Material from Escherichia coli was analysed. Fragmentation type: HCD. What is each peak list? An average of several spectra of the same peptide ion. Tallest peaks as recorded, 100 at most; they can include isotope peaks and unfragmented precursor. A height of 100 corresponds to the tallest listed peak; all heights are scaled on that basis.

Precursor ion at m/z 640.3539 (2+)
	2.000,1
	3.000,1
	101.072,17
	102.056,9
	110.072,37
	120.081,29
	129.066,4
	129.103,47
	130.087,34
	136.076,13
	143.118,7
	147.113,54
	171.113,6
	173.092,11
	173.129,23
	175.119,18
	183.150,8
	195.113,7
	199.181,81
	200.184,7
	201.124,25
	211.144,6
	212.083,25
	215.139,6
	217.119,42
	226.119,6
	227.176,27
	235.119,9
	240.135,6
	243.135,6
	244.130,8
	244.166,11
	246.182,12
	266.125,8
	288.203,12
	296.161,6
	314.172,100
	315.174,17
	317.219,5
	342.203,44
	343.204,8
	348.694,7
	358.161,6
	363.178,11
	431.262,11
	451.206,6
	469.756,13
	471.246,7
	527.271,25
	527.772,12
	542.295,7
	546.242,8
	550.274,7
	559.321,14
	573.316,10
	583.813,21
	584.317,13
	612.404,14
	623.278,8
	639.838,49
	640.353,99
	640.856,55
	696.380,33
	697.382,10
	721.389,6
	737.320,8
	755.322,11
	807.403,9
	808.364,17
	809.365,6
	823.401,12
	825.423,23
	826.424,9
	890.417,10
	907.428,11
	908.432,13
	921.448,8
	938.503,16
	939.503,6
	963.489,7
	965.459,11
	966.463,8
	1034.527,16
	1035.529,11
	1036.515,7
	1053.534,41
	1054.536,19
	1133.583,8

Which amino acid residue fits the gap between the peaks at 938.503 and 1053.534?
The spacing comes out at 115.031. That corresponds to aspartate (D), residue mass 115.027.

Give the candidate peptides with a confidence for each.
LLDLEHQNAVK (high)

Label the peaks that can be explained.
101.07 [immonium Q]; 102.06 [immonium E]; 110.07 [immonium H]; 129.10 [y1-H2O]; 130.09 [y1-NH3]; 143.12 [AV-CO internal]; 147.11 [y1]; 171.11 [AV internal]; 199.18 [a2]; 200.18 [a2 iso1]; 215.14 [LE-CO internal]; 227.18 [b2]; 243.14 [LE internal]; 246.18 [y2]; 266.13 [HQ internal]; 317.22 [y3]; 342.20 [b3]; 343.20 [b3 iso1]; 348.69 [y6++]; 358.16 [DLE internal]; 431.26 [y4]; 451.21 [HQNA internal]; 469.76 [y8++]; 471.25 [LDLE internal]; 527.27 [y9++]; 527.77 [y9++ iso1]; 542.30 [y5-NH3]; 559.32 [y5]; 583.81 [y10++]; 584.32 [y10++ iso1]; 640.35 [prec++]; 640.86 [prec++ iso1]; 696.38 [y6]; 697.38 [y6 iso1]; 721.39 [b6]; 825.42 [y7]; 826.42 [y7 iso1]; 938.50 [y8]; 939.50 [y8 iso1]; 963.49 [b8]; 1034.53 [b9]; 1035.53 [b9 iso1]; 1036.52 [y9-NH3]; 1053.53 [y9]; 1054.54 [y9 iso1]